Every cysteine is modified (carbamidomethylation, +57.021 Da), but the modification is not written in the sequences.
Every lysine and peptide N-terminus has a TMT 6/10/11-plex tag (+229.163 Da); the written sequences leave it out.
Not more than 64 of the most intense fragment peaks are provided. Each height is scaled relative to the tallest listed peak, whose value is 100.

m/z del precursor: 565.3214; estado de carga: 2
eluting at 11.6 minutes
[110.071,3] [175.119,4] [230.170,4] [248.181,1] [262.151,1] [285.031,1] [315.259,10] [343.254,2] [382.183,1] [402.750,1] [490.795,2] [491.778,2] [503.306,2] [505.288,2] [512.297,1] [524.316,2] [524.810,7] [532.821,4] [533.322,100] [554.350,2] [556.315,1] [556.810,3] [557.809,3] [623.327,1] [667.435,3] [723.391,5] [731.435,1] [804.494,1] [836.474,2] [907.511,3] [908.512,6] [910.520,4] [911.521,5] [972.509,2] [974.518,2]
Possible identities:
1. IM(ox)QIHSR | 90%
Modifications: oxidation on M2
Formula: C45[13C]4H85N14[15N]O13S
Precursor error: +0.5 ppm
Share of listed intensity explained: 74%
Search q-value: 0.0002
Protein: 26S proteasome regulatory subunit 6A (PSMC3, P17980)
Position in protein: 365-371
Species: Homo sapiens
Precursor neutral mass: 1128.628 Da
Peak annotations:
[110.071,3][imm(H)] [175.119,4][y1] [230.170,4][tag ion] [248.181,1][?] [262.151,1][y2] [285.031,1][?] [315.259,10][a1] [343.254,2][b1] [382.183,1][y3-NH3] [402.750,1][?] [490.795,2][?] [491.778,2][?] [503.306,2][?] [505.288,2][?] [512.297,1][y4] [524.316,2][?] [524.810,7][?] [532.821,4][?] [533.322,100][prec-CH4SO 2+] [554.350,2][b3-CH4SO] [556.315,1][prec-H2O 2+] [556.810,3][prec-NH3 2+] [557.809,3][?] [623.327,1][y5-NH3] [667.435,3][b4-CH4SO] [723.391,5][y6-CH4SO] [731.435,1][b4] [804.494,1][b5-CH4SO] [836.474,2][?] [907.511,3][?] [908.512,6][?] [910.520,4][?] [911.521,5][?] [972.509,2][?] [974.518,2][?]

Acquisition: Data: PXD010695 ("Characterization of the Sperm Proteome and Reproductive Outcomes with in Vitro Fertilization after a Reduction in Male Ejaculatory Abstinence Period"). Source organism: Homo sapiens. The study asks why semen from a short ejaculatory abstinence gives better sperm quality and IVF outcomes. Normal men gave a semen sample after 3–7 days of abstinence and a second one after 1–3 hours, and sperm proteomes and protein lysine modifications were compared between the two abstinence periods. Sample conditions: material: sperm from semen; clinical group: normal. Proteins were cut into peptides with trypsin. Data were collected with HCD fragmentation on Orbitrap Fusion.